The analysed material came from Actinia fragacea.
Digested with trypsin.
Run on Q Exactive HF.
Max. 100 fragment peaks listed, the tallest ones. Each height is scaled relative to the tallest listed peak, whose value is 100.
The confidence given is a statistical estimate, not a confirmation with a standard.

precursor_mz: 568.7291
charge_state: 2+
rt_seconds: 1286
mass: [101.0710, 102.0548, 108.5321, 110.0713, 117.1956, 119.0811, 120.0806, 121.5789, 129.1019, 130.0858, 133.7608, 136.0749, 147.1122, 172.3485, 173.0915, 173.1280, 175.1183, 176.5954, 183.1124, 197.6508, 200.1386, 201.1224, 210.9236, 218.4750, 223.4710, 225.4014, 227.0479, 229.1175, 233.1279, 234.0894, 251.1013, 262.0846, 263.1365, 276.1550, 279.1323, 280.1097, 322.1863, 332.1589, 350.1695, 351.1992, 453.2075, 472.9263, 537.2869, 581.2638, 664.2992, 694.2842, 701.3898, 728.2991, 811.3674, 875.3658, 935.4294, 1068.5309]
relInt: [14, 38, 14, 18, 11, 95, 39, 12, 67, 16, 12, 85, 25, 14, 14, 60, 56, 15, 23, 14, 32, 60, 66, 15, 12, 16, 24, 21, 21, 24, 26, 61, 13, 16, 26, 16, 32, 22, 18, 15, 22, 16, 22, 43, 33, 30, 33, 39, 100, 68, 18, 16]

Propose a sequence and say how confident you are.
TC[Carbamidomethyl]FM[Oxidation]QYDR
Est. probability: 99%

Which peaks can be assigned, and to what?
Q immonium = 101.0710 | F immonium = 120.0806 | Y immonium = 136.0749 | y(1) = 175.1183 | a(2) = 234.0894 | b(2) = 262.0846 | y(3) = 453.2075 | y(4) = 581.2638 | y(5)-CH4SO = 664.2992 | y(5) = 728.2991 | y(6)-CH4SO = 811.3674 | y(6) = 875.3658

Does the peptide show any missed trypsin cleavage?
The peptide contains none.

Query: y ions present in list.
y1, y3, y4, y5 and y6.